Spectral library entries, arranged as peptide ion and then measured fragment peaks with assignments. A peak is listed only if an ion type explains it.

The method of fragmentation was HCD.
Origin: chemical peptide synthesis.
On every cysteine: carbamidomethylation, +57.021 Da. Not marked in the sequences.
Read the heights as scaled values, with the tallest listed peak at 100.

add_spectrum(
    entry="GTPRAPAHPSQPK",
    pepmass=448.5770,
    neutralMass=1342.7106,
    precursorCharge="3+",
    m_z=np.array([110.07, 129.10, 131.08, 147.11, 159.08, 185.09, 226.15, 244.17, 278.66, 295.14, 313.15, 347.19, 354.21, 355.20, 385.71, 394.71, 395.89, 412.23, 442.57, 457.75, 459.26, 477.75, 483.27, 486.76, 493.29, 538.30, 541.78, 550.78, 556.31, 584.32, 584.82, 593.33, 623.36, 630.35, 633.35, 651.36, 760.42, 770.41, 788.42]),
    RelativeIntensity=np.array([68, 10, 10, 5, 8, 3, 9, 37, 32, 24, 20, 9, 6, 8, 5, 20, 6, 3, 9, 3, 16, 8, 5, 7, 7, 6, 13, 10, 100, 3, 6, 24, 25, 7, 9, 81, 8, 4, 26]),
    ion=["immonium H", "y(1)-H2O", "a(2)", "y(1)", "b(2)", "internal PS", "y(2)-H2O", "y(2)", "y(5)(2+)", "internal PSQ-H2O", "internal PSQ", "y(6)(2+)", "y(3)-H2O", "y(3)-NH3", "b(8)-H2O(2+)", "b(8)(2+)", "y(11)(3+)", "b(4)", "p-H2O(3+)", "y(9)-H2O(2+)", "y(4)", "b(10)-H2O(2+)", "b(5)", "b(10)(2+)", "internal PRAPA", "y(5)-H2O", "b(11)-H2O(2+)", "b(11)(2+)", "y(5)", "y(11)-H2O(2+)", "y(11)-NH3(2+)", "y(11)(2+)", "a(7)", "internal PRAPAH", "b(7)-H2O", "b(7)", "a(8)", "b(8)-H2O", "b(8)"]
)
Probability correct: 99%

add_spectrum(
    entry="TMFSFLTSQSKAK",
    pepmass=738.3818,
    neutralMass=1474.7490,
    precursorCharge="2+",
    m_z=np.array([101.07, 120.08, 129.10, 130.09, 147.11, 205.10, 207.11, 215.14, 216.10, 216.13, 217.10, 218.15, 233.10, 235.11, 251.12, 279.12, 303.13, 344.19, 346.24, 348.19, 362.15, 362.21, 364.17, 380.16, 382.17, 404.18, 433.28, 449.18, 449.24, 544.31, 561.34, 648.37, 731.40, 749.42, 862.50, 1009.56, 1078.58, 1096.60, 1243.67]),
    RelativeIntensity=np.array([8, 63, 32, 6, 10, 100, 17, 5, 9, 12, 4, 10, 66, 22, 8, 4, 5, 8, 12, 6, 5, 4, 16, 7, 6, 6, 20, 7, 4, 4, 6, 26, 7, 44, 27, 17, 4, 22, 18]),
    ion=["immonium Q", "immonium F", "y(1)-H2O", "y(1)-NH3", "y(1)", "a(2)", "internal FS-CO", "internal LT", "internal SQ", "internal SK", "internal FS-H2O", "y(2)", "b(2)", "internal FS", "internal MF-CO", "internal MF", "internal SQS", "internal QSK", "y(3)", "internal SFL", "b(3)-H2O", "internal FLT", "internal FSF-H2O", "b(3)", "internal FSF", "internal TSQS", "y(4)", "b(4)-H2O", "internal SFLT", "y(5)-NH3", "y(5)", "y(6)", "y(7)-H2O", "y(7)", "y(8)", "y(9)", "y(10)-H2O", "y(10)", "y(11)"]
)
Probability correct: 99%

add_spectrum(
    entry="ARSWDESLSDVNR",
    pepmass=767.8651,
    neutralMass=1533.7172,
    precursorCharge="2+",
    m_z=np.array([175.12, 211.12, 228.14, 272.13, 298.15, 315.18, 388.23, 503.25, 574.25, 590.29, 616.28, 645.78, 703.37, 723.83, 745.33, 758.86, 759.36, 790.41, 919.45, 945.43, 1032.46, 1034.49, 1147.50, 1246.57, 1307.59, 1360.62]),
    RelativeIntensity=np.array([23, 14, 9, 6, 4, 6, 91, 4, 4, 5, 86, 6, 12, 5, 18, 84, 100, 30, 73, 6, 5, 18, 68, 6, 19, 15]),
    ion=["y(1)", "b(2)-NH3", "b(2)", "y(2)-NH3", "b(3)-NH3", "b(3)", "y(3)", "y(4)", "b(10)(2+)", "y(5)", "b(5)", "y(11)-NH3(2+)", "y(6)", "y(12)-NH3(2+)", "b(6)", "p-H2O(2+)", "p-NH3(2+)", "y(7)", "y(8)", "b(8)", "b(9)", "y(9)", "b(10)", "b(11)", "y(11)", "b(12)"]
)
Probability correct: 99%

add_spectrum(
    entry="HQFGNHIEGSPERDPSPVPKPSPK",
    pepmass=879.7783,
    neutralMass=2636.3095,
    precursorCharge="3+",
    m_z=np.array([110.07, 226.15, 244.17, 249.10, 266.12, 410.24, 413.19, 428.25, 584.26, 653.40, 765.92, 794.36, 802.87, 834.09, 837.94, 838.44, 873.78, 874.11, 886.40, 894.91, 902.46, 959.01, 963.44, 992.96, 993.47, 1027.54, 1033.61, 1105.54, 1113.08, 1178.10, 1186.61, 1189.07, 1197.60, 1250.63]),
    RelativeIntensity=np.array([19, 11, 34, 14, 53, 7, 8, 26, 5, 17, 8, 5, 75, 30, 12, 14, 53, 100, 5, 10, 13, 9, 10, 20, 27, 11, 46, 22, 18, 6, 80, 8, 8, 13]),
    ion=["immonium H", "y(2)-H2O", "y(2)", "b(2)-NH3", "b(2)", "y(4)-H2O", "b(3)", "y(4)", "b(5)", "y(6)", "y(14)(2+)", "b(14)-NH3(2+)", "b(14)(2+)", "y(23)(3+)", "y(16)(2+)", "y(16)(2+) iso1", "p-H2O(3+)", "p-NH3(3+)", "b(16)-NH3(2+)", "b(16)(2+)", "y(17)(2+)", "y(18)(2+)", "b(8)", "b(18)(2+)", "b(18)(2+) iso1", "y(19)(2+)", "y(10)", "b(20)(2+)", "y(21)(2+)", "y(22)-NH3(2+)", "y(22)(2+)", "b(22)-NH3(2+)", "b(22)(2+)", "y(23)(2+)"]
)
Probability correct: 99%

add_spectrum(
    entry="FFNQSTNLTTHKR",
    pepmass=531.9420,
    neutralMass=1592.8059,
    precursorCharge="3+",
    m_z=np.array([120.08, 175.12, 216.10, 243.11, 262.12, 267.15, 295.14, 303.21, 330.14, 378.23, 409.19, 435.25, 440.27, 477.26, 485.77, 520.29, 520.78, 529.29, 541.32, 584.31, 584.81, 593.32, 641.34, 641.83, 642.36, 650.34, 715.36, 723.88, 755.46, 869.49, 970.54, 1040.55, 1057.58]),
    RelativeIntensity=np.array([100, 13, 2, 12, 4, 60, 13, 5, 3, 2, 3, 4, 8, 3, 9, 4, 2, 21, 13, 9, 18, 11, 5, 23, 28, 51, 8, 17, 9, 11, 10, 2, 17]),
    ion=["immonium F", "y(1)", "internal QS", "internal NQ", "internal FN", "a(2)", "b(2)", "y(2)", "internal NQS", "y(6)(2+)", "b(3)", "y(7)(2+)", "y(3)", "y(8)-NH3(2+)", "y(8)(2+)", "y(9)-H2O(2+)", "y(9)-NH3(2+)", "y(9)(2+)", "y(4)", "y(10)-H2O(2+)", "y(10)-NH3(2+)", "y(10)(2+)", "y(11)-H2O(2+)", "y(11)-NH3(2+)", "y(5)", "y(11)(2+)", "y(12)-NH3(2+)", "y(12)(2+)", "y(6)", "y(7)", "y(8)", "y(9)-NH3", "y(9)"]
)
Probability correct: 99%

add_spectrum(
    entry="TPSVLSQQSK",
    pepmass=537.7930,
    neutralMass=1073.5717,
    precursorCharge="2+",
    m_z=np.array([129.10, 147.11, 157.10, 159.11, 171.11, 185.09, 187.11, 199.11, 201.12, 234.14, 266.15, 268.13, 284.16, 286.14, 345.69, 357.21, 362.20, 367.20, 385.21, 397.24, 429.74, 438.74, 472.25, 478.26, 478.76, 480.28, 487.27, 490.26, 498.29, 528.79, 577.29, 672.36, 690.38, 789.45, 841.44, 858.46, 876.48, 973.52]),
    RelativeIntensity=np.array([7, 5, 2, 6, 12, 3, 6, 17, 2, 6, 3, 9, 3, 19, 2, 12, 3, 17, 24, 2, 4, 3, 3, 2, 2, 7, 77, 4, 6, 30, 36, 3, 100, 14, 3, 5, 37, 5]),
    ion=["y(1)-H2O", "y(1)", "internal PS-CO", "internal SV-CO", "a(2)", "internal PS", "internal SV", "b(2)", "internal LS", "y(2)", "internal PSV-H2O", "b(3)-H2O", "internal PSV", "b(3)", "y(6)(2+)", "a(4)", "y(3)", "b(4)-H2O", "b(4)", "internal PSVL", "y(8)-H2O(2+)", "y(8)(2+)", "y(4)-H2O", "y(9)-H2O(2+)", "y(9)-NH3(2+)", "b(5)-H2O", "y(9)(2+)", "y(4)", "b(5)", "p-H2O(2+)", "y(5)", "y(6)-H2O", "y(6)", "y(7)", "b(8)", "y(8)-H2O", "y(8)", "y(9)"]
)
Probability correct: 99%